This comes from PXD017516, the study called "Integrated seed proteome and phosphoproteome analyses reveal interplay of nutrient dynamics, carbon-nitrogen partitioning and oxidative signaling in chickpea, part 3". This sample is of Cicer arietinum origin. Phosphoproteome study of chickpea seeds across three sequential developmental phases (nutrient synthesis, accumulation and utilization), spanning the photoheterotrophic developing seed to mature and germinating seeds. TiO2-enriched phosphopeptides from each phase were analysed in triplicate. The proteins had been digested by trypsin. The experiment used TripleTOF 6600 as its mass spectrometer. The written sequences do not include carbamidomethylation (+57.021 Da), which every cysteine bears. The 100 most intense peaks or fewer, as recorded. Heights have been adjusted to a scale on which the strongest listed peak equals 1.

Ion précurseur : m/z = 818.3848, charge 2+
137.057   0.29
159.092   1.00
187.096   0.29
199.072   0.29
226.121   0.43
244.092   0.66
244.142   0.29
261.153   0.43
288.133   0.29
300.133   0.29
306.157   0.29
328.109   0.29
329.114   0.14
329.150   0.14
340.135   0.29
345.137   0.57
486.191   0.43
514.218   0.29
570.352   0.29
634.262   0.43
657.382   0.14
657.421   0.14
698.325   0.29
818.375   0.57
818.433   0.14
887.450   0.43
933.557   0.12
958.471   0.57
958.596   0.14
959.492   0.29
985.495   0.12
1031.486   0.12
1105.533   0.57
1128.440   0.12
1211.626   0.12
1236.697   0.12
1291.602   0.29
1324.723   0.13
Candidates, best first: {"QDTWFADDSPVINK": "99%"}
Modified residues: none | Calculated monoisotopic mass: 1634.7577 Da | Precursor mass error: -1.6 ppm | Share of listed intensity explained: 53% | Backbone bonds with an ion: 8 of 13 | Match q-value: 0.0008 | Protein match: Pectin acetylesterase (LOC101492067, A0A1S2XVW4) | Protein positions: 366-379 | Protein's organism: Cicer arietinum | Precursor neutral mass: 1634.755 Da
Peak annotations:
m/z 159.092: immonium W
m/z 244.092: b2
m/z 261.153: y2
m/z 288.133: internal TW
m/z 328.109: b3-NH3
m/z 329.114: b3-NH3+i
m/z 345.137: b3
m/z 570.352: y5
m/z 657.382: y6
m/z 818.375: parent²⁺
m/z 887.450: y8
m/z 958.471: y9
m/z 1105.533: y10
m/z 1291.602: y11